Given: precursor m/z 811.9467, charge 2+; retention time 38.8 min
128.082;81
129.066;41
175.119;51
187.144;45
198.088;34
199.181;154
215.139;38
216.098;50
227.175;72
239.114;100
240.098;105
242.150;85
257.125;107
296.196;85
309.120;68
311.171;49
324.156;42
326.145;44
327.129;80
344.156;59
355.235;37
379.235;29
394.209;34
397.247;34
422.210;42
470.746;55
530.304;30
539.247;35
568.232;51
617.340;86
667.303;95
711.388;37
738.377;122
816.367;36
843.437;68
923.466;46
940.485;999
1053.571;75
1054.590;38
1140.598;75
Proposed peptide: LLQQSLPPESQQVR, probability 0.99
Modified residues: none
Molecular formula: C70H119N21O23
Theoretical neutral mass: 1621.8788 Da
Precursor error: +0.0 ppm
Intensity explained: 67%
Cleavages seen: 9 of 13
Taxon: Homo sapiens
Measured neutral mass: 1621.879 Da
Order not shown by the fragments: P8-E9, Q11-V13
Assigned peaks: {"y1": 175.119, "y4": 530.304, "y5": 617.340, "y7": 843.437, "y8": 940.485, "y8++": 470.746, "y9": 1053.571, "y10": 1140.598, "b2": 227.175, "b3": 355.235, "y8-NH3": 923.466, "a2": 199.181, "int QS-H2O": 198.088, "int QS": 216.098, "int LQ": 242.150, "int QQ": 257.125, "int PPE": 324.156, "int QQS-H2O": 326.145, "int QQS": 344.156, "int PPESQ": 539.247, "int PPESQQ": 667.303}

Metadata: Derived from Homo sapiens. Fragmentation by HCD.